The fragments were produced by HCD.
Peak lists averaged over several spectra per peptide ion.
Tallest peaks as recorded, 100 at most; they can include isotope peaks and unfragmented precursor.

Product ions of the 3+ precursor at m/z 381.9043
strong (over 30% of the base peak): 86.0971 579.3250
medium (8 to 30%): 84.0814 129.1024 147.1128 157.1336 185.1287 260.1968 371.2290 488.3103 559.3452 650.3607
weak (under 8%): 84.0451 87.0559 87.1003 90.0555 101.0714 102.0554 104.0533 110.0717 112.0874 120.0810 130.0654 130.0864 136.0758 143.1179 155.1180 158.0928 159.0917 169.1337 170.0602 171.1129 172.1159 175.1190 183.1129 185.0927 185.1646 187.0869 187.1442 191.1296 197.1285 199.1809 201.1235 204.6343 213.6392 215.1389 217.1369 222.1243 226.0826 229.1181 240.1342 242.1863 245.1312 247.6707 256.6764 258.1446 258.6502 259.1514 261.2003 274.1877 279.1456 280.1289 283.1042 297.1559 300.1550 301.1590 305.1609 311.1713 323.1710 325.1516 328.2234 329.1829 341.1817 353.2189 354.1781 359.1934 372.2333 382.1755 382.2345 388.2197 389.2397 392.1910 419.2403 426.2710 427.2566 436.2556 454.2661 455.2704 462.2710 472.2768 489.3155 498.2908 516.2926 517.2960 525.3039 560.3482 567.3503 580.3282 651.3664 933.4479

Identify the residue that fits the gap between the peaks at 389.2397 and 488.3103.
Gap: 99.0706 | Match: valine (V) | Residue mass: 99.0684

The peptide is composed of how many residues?
Its length is 10 residues.

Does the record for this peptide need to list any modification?
Negative.

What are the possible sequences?
EKTLLAVEIK
Reliability: confident

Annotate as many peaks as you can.
imm E-H2O: 84.0451
imm K-NH3: 84.0814
imm L/I: 86.0971
imm L/I isotope: 87.1003
a1: 102.0554
y1-H2O: 129.1024
y1-NH3: 130.0864
internal-AV-CO: 143.1179
y1: 147.1128
internal-LA-CO: 157.1336
internal-AV: 171.1129
internal-AV isotope: 172.1159
internal-LA: 185.1287
internal-TL-CO: 187.1442
internal-TL-H2O: 197.1285
internal-VE-CO: 201.1235
internal-TL: 215.1389
internal-VE: 229.1181
b2-H2O: 240.1342
y2-H2O: 242.1863
b2: 258.1446
y2: 260.1968
y2 isotope: 261.2003
internal-AVE: 300.1550
internal-AVE isotope: 301.1590
internal-TLL: 328.2234
b3-H2O: 341.1817
b3: 359.1934
y3-H2O: 371.2290
y3-H2O isotope: 372.2333
y3: 389.2397
b4-H2O: 454.2661
b4-H2O isotope: 455.2704
b4: 472.2768
y4: 488.3103
y4 isotope: 489.3155
y5: 559.3452
y5 isotope: 560.3482
b5-H2O: 567.3503